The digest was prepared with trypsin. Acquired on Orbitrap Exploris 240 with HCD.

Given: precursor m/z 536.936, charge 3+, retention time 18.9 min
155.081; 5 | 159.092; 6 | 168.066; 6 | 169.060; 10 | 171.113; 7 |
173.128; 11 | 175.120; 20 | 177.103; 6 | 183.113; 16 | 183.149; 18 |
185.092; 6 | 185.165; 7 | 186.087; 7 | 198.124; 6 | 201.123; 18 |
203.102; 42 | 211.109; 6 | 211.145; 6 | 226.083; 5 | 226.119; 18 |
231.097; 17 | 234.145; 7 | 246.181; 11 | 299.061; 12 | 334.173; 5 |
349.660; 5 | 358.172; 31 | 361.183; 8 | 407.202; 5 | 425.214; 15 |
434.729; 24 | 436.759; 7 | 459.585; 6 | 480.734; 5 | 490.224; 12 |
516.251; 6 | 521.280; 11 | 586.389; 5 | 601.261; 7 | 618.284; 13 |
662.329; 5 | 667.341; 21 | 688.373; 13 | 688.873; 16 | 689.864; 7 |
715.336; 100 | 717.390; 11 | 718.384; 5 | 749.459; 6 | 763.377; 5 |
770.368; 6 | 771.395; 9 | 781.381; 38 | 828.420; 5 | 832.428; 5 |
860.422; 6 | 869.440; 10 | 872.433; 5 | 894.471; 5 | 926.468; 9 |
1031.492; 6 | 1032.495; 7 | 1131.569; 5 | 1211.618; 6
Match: HSTVLENLPQEADR (high)
PTMs: none | Calculated mass: 1607.7903 Da | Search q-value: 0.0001
Fragment annotation:
* 175.12 = y1 +R
* 361.18 = y3 +AD
* 490.22 = y4 +E
* 618.28 = y5 +Q
* 715.34 = y6 +P
* 358.17 = y6^2+
* 828.42 = y7 +L
* 425.21 = b4
* 667.34 = b6 +LE
* 334.17 = b6^2+
* 781.38 = b7 +N
* 894.47 = b8 +L
* 601.26 = y5-NH3
* 349.66 = y6-NH3^2+
* 407.20 = b4-H2O
* 763.38 = b7-H2O